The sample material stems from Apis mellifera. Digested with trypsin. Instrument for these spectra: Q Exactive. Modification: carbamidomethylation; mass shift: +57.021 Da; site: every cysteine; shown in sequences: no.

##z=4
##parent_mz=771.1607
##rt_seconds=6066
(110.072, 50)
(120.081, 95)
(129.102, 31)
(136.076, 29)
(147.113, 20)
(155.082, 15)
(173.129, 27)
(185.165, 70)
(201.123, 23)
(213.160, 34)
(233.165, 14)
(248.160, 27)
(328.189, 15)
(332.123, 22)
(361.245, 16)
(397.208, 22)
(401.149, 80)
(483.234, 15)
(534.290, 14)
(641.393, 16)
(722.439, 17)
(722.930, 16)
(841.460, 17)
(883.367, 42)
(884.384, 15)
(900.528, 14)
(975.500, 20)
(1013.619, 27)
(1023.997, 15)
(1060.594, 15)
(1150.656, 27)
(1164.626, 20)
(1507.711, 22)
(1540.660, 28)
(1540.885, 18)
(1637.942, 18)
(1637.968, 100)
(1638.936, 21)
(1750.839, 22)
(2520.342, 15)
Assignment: IVDSFPGMDPFTHPPPPVHIEPTVILTK
Posterior probability: 90%
Mods: none
Molecular formula: C145H221N33O39S
Theoretical neutral mass: 3080.6045 Da
Mass error: +3.0 ppm
Backbone bonds with an ion: 12 of 27
Protein: Protein transport protein Sec31A (LOC409968, A0A7M7GQS4)
Residues: 347-374
Species: Apis mellifera
Peak assignments: 110.072 [immonium H], 120.081 [immonium F], 129.102 [y(1)-H2O], 147.113 [y(1)], 155.082 [PG internal], 173.129 [TV-CO internal], 185.165 [a(2)], 201.123 [TV internal], 213.160 [b(2)], 248.160 [y(2)], 328.189 [b(3)], 361.245 [y(3)], 397.208 [b(4)-H2O], 401.149 [PGMD internal], 483.234 [PFTH internal], 722.439 [y(13)²⁺], 900.528 [y(8)], 1013.619 [y(9)], 1060.594 [y(19)²⁺], 1540.885 [y(14)], 1637.968 [y(15)], 2520.342 [y(23)]